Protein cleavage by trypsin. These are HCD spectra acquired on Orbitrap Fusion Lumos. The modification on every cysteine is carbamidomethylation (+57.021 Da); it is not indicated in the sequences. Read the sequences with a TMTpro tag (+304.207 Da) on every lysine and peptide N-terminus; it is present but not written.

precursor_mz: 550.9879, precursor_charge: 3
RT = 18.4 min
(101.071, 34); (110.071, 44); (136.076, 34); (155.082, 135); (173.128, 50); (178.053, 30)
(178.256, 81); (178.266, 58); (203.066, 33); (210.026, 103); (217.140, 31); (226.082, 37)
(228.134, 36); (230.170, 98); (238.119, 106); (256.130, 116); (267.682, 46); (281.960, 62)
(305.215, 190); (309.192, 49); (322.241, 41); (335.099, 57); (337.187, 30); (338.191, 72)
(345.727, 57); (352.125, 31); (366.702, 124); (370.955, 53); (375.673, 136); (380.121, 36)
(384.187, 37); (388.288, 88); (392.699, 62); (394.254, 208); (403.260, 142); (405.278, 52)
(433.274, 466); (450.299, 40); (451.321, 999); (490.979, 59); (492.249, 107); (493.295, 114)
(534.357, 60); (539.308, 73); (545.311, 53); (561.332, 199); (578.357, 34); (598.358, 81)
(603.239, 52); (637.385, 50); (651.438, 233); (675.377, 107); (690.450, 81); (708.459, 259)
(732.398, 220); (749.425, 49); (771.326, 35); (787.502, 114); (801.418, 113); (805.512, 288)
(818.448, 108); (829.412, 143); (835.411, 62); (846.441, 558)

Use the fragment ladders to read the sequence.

Neutral mass 1649.942 Da (precursor m/z 550.9879, 3+).

Start at 19.018 (water plus a proton) and follow the y series from the C-terminus:
y1 451.321: +432.303 = K(+304.21)
y3 651.438: +200.117 = a gap consistent with L/I + S, or T + V
y4 708.459: +57.021 = G
y5 805.512: +97.053 = P
Interval from the last y ion to the full peptide (MH+): 845.44 = an open gap

The b-ion series, read from the N-terminus, with a start of 1.007 (one proton):
b1 433.274: +432.267 = Q with the terminal +304.21
b2 561.332: +128.058 = Q
b3 675.377: +114.045 = N
b4 732.398: +57.021 = G
b5 846.441: +114.043 = N

So far the sequence reads QQNGNPG{200.117}K, with masses in place of the unread parts.

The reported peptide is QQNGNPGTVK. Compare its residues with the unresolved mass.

200.117 = TV (calculated 200.116)
The peptide's calculated mass is 1649.935 Da.

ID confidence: very strong, 99%
Labelled peaks: 451.321 is y(1); 846.441 is b(5); 433.274 is b(1); 805.512 is y(5); 708.459 is y(4); 651.438 is y(3); 732.398 is b(4); 394.254 is y(5)-H2O 2+; 561.332 is b(2); 305.215 is tag ion; 829.412 is b(5)-NH3; 403.260 is y(5) 2+; 155.082 is int(PG); 256.130 is int(PGT); 787.502 is y(5)-H2O; 818.448 is a(5); 675.377 is b(3); 238.119 is int(PGT-H2O); 690.450 is y(4)-H2O; 345.727 is y(4)-H2O 2+; 545.311 is precursor-NH3 3+; 405.278 is a(1); 101.071 is imm(Q)